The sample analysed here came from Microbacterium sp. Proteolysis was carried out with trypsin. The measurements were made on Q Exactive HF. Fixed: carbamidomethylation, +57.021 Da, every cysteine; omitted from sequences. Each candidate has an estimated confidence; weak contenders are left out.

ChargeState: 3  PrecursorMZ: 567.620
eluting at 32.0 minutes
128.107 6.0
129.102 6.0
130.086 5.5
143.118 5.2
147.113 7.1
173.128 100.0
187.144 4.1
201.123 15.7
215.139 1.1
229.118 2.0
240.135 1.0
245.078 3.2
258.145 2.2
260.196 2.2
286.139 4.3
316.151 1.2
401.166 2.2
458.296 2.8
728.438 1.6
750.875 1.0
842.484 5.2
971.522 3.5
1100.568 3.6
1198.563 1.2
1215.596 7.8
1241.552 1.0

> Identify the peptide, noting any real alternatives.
{"SLN[+0.9840]GIDEENNRPTLK": "99%"}

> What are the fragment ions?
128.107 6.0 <unassigned>
129.102 6.0 <y(1)-H2O>
130.086 5.5 <y(1)-NH3>
143.118 5.2 <unassigned>
147.113 7.1 <y(1)>
173.128 100.0 <a(2)>
187.144 4.1 <internal TL-CO>
201.123 15.7 <b(2)>
215.139 1.1 <internal TL>
229.118 2.0 <internal LN[+0.9840]>
240.135 1.0 <unassigned>
245.078 3.2 <internal DE>
258.145 2.2 <unassigned>
260.196 2.2 <y(2)>
286.139 4.3 <internal LN[+0.9840]G>
316.151 1.2 <b(3)>
401.166 2.2 <internal N[+0.9840]GID>
458.296 2.8 <y(4)>
728.438 1.6 <y(6)>
750.875 1.0 <y(13)++>
842.484 5.2 <y(7)>
971.522 3.5 <y(8)>
1100.568 3.6 <y(9)>
1198.563 1.2 <y(10)-NH3>
1215.596 7.8 <y(10)>
1241.552 1.0 <unassigned>

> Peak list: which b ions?
b2 and b3.

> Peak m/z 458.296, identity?
Ion y(4) is the peak at m/z 458.296: the last 4 residues (PTLK), charge 1+.

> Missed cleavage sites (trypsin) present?
Zero.

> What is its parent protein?
30S ribosomal protein S9 (rpsI, A0ACD4B938, Microbacterium maritypicum), residues 116 to 130.